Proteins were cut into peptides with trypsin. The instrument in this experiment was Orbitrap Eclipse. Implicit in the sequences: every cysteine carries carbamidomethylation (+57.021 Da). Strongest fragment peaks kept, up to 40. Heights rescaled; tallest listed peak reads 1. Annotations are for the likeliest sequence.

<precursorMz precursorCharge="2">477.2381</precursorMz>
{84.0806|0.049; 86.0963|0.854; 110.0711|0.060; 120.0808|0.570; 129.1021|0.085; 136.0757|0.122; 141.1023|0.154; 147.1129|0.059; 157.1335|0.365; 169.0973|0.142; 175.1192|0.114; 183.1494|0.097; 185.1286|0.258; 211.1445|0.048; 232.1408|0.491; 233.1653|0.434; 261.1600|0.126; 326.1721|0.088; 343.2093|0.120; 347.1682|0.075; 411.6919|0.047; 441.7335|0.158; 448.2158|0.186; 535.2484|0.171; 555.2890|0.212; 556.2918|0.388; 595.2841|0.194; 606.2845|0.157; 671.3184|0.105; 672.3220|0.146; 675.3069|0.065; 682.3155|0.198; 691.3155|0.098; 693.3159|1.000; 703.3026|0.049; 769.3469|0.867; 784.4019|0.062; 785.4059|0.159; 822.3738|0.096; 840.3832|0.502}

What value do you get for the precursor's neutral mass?
952.462 Da. Working: subtract the proton mass 1.00728 from the m/z, then multiply by 2.

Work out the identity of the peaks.
L/I immonium = 86.10; F immonium = 120.08; a2 = 157.13; y1 = 175.12; b2 = 185.13; y2 = 232.14; y3 = 347.17; y8-H2O^2 = 411.69; y4 = 448.22; y5 = 595.28; y6 = 682.32; y7 = 769.35; y8-H2O = 822.37; y8 = 840.38

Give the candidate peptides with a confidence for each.
LASSFTDGR
Chance of being right: 0.95
Other candidates: none found

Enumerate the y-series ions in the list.
y1, y2, y3, y4, y5, y6, y7 and y8.